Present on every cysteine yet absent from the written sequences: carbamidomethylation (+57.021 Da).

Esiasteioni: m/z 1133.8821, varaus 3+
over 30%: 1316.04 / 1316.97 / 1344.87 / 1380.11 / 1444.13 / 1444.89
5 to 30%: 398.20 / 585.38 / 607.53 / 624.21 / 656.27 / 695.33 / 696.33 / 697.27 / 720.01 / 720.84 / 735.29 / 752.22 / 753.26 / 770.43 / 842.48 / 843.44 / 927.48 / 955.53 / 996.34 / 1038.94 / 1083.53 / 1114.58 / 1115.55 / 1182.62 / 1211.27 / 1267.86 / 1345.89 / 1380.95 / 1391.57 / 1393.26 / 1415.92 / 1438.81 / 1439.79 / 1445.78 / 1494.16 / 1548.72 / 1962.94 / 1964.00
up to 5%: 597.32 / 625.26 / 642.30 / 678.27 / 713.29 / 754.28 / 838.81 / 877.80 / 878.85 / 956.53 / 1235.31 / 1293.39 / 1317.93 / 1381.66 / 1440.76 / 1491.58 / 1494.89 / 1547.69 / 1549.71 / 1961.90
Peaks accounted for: no assignments
Peptide call: no reliable match

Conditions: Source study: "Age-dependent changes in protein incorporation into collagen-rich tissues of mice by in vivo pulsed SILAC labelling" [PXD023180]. Organism: Mus musculus. The sample: treatment: pulsed SILAC heavy lysine diet. The proteins underwent trypsin digestion. Dissociation method: CID. Fragment tolerance: 0.5 m/z.